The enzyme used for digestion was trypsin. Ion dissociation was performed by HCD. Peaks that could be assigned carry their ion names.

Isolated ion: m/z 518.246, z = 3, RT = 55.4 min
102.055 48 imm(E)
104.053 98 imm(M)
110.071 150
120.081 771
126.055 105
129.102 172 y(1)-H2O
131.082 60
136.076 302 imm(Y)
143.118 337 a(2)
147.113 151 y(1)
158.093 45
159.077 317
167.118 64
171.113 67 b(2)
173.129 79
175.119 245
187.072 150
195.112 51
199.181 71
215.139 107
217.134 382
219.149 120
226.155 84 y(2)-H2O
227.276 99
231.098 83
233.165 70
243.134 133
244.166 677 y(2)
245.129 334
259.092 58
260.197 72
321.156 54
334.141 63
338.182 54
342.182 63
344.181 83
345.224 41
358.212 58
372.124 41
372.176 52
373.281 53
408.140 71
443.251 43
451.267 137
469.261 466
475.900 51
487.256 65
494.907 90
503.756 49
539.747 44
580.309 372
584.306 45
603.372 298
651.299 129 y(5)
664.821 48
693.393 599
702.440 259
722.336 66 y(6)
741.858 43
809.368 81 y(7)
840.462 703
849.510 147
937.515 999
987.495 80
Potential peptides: {"GLIEEMASAYEDPK": 0.90}
PTMs: none
Elemental formula: C67H105N15O25S
Share of listed intensity explained: 20%
Bond coverage: 6 of 13
Stretches of unproven order: G1-L2, I3-A7, Y10-D12
Looks chimeric with: DAFVTELLK, charge 2, m/z 518.29; its peaks: 187.072 b(2), 260.197 y(2), 334.141 b(3), 373.281 y(3), 603.372 y(5), 702.440 y(6), 849.510 y(7)